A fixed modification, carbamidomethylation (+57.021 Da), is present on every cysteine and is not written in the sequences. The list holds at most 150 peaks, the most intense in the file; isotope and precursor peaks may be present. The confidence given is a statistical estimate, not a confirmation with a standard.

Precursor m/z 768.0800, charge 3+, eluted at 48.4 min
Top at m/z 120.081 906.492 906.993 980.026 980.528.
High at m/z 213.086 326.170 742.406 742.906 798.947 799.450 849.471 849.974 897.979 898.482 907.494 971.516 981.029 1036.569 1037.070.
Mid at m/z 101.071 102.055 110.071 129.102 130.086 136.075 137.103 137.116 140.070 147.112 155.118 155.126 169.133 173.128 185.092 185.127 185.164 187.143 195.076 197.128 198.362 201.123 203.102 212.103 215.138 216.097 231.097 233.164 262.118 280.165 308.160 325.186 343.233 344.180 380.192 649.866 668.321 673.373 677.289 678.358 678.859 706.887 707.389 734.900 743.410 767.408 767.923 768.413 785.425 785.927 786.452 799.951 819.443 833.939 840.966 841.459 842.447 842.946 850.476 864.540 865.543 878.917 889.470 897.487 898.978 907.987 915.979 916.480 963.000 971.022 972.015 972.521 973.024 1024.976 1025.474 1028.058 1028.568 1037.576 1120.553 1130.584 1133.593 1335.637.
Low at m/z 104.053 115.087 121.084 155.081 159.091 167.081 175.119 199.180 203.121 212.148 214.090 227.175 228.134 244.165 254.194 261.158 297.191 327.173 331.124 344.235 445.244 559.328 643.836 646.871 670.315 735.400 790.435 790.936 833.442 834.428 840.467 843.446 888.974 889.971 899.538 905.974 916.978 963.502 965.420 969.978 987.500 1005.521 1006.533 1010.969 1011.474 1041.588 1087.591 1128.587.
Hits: {"ETLFNTLANNREIINQQRK": "99%"}
Modifications: none | Calculated mass: 2301.2189 Da | Intensity explained: 69% | Backbone bonds with an ion: 13 of 18 | From protein: Nuclear pore complex protein Nup214 (NUP214, P35658) | Position in protein: 855-873 | Species: Homo sapiens | Precursor neutral mass: 2301.218 Da
Peak assignments:
- 147.112: y1
- 559.328: y4
- 280.165: y4^2
- 673.373: y5
- 786.452: y6
- 899.538: y7
- 649.866: y10^2
- 706.887: y11^2
- 742.406: y12^2
- 798.947: y13^2
- 849.471: y14^2
- 906.492: y15^2
- 980.026: y16^2
- 1036.569: y17^2
- 231.097: b2
- 344.180: b3
- 129.102: y1-H2O
- 130.086: y1-NH3
- 790.435: y13-NH3^2
- 840.467: y14-H2O^2
- 840.966: y14-NH3^2
- 897.487: y15-H2O^2
- 897.979: y15-NH3^2
- 971.022: y16-H2O^2
- 971.516: y16-NH3^2
- 1028.058: y17-NH3^2
- 213.086: b2-H2O
- 326.170: b3-H2O
- 102.055: a1
- 203.102: a2
- 185.127: int(LA)
- 187.143: int(TL-CO)
- 197.128: int(TL-H2O)
- 199.180: int(II-CO)
- 215.138: int(TL)
- 216.097: int(NT)
- 227.175: int(II)
- 228.134: int(IN)
- 233.164: int(LF-CO)
- 261.158: int(LF)
- 262.118: int(FN)
- 101.071: imm Q
- 120.081: imm F
- 121.084: imm F iso1
- 214.090: b2-H2O iso1
- 327.173: b3-H2O iso1
- 707.389: y11^2 iso1
- 742.906: y12^2 iso1
- 743.410: y12^2 iso2
- 790.936: y13-NH3^2 iso1
- 799.450: y13^2 iso1
- 799.951: y13^2 iso2
- 849.974: y14^2 iso1
- 850.476: y14^2 iso2
- 898.482: y15-NH3^2 iso1
- 898.978: y15-NH3^2 iso2
- 906.993: y15^2 iso1
- 907.494: y15^2 iso2
- 972.015: y16-NH3^2 iso1
- 972.521: y16-NH3^2 iso2
- 973.024: y16-NH3^2 iso3
- 980.528: y16^2 iso1
- 981.029: y16^2 iso2
- 1028.568: y17-NH3^2 iso1
- 1037.070: y17^2 iso1
- 1037.576: y17^2 iso2

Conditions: The specimen is from Homo sapiens. The sample: strain: HEK293; material: cells; extract: total proteome; method: SILAC labelling; fraction: 04. Proteolytic enzyme: trypsin. The spectra were recorded with HCD fragmentation.